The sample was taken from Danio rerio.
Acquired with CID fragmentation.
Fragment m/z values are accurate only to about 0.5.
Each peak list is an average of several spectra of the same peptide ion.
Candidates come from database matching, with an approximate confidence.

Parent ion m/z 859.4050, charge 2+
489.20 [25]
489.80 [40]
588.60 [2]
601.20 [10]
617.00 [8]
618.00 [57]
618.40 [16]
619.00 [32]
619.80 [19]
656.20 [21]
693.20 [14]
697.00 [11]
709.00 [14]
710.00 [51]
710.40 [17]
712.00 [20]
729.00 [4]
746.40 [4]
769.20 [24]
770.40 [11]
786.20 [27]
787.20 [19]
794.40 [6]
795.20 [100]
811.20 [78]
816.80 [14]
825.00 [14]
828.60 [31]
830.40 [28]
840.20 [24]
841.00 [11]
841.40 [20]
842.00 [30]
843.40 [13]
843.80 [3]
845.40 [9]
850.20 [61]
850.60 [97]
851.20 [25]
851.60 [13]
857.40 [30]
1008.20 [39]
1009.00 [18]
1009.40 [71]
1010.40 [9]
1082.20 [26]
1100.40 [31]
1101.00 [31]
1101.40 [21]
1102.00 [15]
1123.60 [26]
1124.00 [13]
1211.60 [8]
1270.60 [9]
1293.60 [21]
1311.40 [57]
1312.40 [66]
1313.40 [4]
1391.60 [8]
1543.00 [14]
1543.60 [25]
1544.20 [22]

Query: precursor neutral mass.
Taking the proton mass 1.00728 off the m/z and then multiplying by 2 gives 1716.795 Da.

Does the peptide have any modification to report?
No, none to report.

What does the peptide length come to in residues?
Length: 14 residues.

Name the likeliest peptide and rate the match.
KYDTSDFQDESVKR
How sure: near certain
Next best: n/a

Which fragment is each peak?
489.20  y4
601.20  y5-NH3
618.00  y5
656.20  y11²⁺
693.20  b6-NH3
710.00  b6
795.20  y13²⁺
840.20  b7-NH3
843.40  y7-H2O
850.60  prec-H2O²⁺
857.40  b7
1008.20  y8
1082.20  b9-H2O
1100.40  b9
1123.60  y9
1211.60  b10-H2O
1293.60  y11-H2O
1311.40  y11
1543.60  b13

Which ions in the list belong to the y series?
y4, y5, y8, y9, y11 and y13.

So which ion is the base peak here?
Peak m/z 795.20 -> y13²⁺: the last 13 residues (YDTSDFQDESVKR), charge 2+.

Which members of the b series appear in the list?
b6, b7, b9 and b13.

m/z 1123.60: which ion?
The ion observed at m/z 1123.60 is y9. It represents the last 9 residues (DFQDESVKR), charge 1+.